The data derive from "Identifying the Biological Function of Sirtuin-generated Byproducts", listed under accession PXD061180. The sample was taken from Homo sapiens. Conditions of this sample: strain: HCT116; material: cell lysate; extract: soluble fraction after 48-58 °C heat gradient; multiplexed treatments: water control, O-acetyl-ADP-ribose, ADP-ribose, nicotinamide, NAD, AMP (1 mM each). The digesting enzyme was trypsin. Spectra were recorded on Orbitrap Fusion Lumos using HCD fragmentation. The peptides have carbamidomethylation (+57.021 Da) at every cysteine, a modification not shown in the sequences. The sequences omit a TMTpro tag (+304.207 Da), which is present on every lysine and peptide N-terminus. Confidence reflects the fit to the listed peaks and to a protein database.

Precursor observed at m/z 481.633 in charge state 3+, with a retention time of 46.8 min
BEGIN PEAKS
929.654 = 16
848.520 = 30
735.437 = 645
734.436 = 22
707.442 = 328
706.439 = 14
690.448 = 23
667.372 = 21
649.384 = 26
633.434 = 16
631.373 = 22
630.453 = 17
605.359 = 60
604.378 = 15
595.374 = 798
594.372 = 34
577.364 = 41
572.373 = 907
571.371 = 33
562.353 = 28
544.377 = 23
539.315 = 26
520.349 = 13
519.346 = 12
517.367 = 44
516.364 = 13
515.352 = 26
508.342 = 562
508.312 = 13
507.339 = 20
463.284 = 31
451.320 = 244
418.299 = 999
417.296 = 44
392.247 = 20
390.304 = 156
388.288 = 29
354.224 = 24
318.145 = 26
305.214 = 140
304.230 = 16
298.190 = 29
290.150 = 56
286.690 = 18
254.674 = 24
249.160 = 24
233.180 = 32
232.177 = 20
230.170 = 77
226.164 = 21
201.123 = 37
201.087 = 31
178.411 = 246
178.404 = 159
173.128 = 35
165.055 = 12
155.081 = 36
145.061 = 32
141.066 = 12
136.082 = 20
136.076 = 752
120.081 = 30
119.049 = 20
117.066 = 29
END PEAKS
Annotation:
| m/z | ion |
|---|---|
| 451.320 | y1 |
| 226.164 | y1^2 |
| 508.342 | y2 |
| 254.674 | y2^2 |
| 595.374 | y3 |
| 298.190 | y3^2 |
| 418.299 | b1 |
| 515.352 | b2 |
| 572.373 | b3 |
| 735.437 | b4 |
| 848.520 | b5 |
| 577.364 | y3-18 |
| 690.448 | y4-18 |
| 390.304 | a1 |
| 544.377 | a3 |
| 707.442 | a4 |
| 117.066 | int. SG-28 |
| 145.061 | int. SG |
| 155.081 | int. PG |
| 173.128 | int. LS-28 |
| 201.123 | int. LS |
| 318.145 | int. PGY |
| 136.076 | imm(Y) |
| 305.214 | intact tag |
Match: LPGYLSGK [high]
Chemical formula: C55[13C]14H113N11[15N]4O17
Explained intensity: 81%
Bond coverage: 7 of 7
Source protein: Dystonin (DST, Q03001)
Position in protein: 7453-7460
Neutral mass: 1441.877 Da
Stretches of unproven order: none